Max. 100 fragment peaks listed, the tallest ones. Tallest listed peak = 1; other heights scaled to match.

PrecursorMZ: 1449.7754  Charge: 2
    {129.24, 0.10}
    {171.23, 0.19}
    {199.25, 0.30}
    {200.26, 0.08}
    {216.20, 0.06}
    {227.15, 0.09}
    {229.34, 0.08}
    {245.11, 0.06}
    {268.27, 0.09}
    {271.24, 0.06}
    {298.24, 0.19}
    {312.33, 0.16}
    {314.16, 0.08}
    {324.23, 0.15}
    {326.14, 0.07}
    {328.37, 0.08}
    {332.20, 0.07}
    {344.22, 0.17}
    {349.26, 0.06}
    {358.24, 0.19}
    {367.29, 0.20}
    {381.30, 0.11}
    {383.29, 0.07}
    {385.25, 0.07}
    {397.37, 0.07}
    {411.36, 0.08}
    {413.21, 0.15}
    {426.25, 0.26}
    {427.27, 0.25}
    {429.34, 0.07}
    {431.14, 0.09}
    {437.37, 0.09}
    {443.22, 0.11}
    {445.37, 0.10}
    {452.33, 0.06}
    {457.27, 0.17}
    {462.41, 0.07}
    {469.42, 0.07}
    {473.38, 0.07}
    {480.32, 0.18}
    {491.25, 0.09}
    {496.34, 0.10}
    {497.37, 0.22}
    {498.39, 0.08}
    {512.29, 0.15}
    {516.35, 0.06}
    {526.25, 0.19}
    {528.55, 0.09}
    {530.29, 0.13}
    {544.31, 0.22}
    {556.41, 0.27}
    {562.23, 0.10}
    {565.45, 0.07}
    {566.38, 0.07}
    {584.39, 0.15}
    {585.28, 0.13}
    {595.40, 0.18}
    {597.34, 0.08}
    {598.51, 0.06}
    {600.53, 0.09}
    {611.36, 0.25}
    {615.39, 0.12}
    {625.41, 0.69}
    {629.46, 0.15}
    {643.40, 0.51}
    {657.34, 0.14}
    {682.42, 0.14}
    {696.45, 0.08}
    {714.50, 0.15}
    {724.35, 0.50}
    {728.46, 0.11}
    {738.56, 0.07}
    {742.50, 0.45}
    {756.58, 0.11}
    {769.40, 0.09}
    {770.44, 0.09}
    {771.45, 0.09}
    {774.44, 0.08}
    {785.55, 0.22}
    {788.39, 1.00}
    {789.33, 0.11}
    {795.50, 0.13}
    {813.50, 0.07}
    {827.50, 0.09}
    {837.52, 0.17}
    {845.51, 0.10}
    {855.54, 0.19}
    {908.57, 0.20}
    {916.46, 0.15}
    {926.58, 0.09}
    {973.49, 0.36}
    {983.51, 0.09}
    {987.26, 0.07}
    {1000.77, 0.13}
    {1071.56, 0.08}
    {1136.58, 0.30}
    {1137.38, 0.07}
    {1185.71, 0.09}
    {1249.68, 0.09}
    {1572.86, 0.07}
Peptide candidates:
1) VVIDESVIAGQSKPLLIYGKPEAQASGE	0.99
PTMs: none
Cleavages seen: 18 of 27
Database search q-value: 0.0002
Observed mass: 2897.536 Da
Residues whose order the peaks leave open: Q11-K13, P21-E22, Q24-E28
Peak identities: a2 (171.23), b2 (199.25), b3 (312.33), b4 (427.27), y5-H2O (473.38), y5 (491.25), y6-H2O (544.31), b5 (556.41), y6 (562.23), a6 (615.39), b6-H2O (625.41), b6 (643.40), a7 (714.50), b7-H2O (724.35), y14²⁺ (738.56), b7 (742.50), y8 (788.39), y8 M+1 (789.33), a8 (827.50), b8-H2O (837.52), b8 (855.54), b9-H2O (908.57), y9 (916.46), b9 (926.58), y10 (973.49), b10 (983.51), y19²⁺ (987.26), y11 (1136.58), y11 M+1 (1137.38), y12 (1249.68), y15 (1572.86)

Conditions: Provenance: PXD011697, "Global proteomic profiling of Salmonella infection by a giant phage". The sample: organism: Salmonella enterica serovar Typhimurium; material: cells; medium: M9CA medium with glucose. enzyme=trypsin. Instrument: Orbitrap Fusion Lumos. MS2 resolution: low (0.5 m/z tolerance).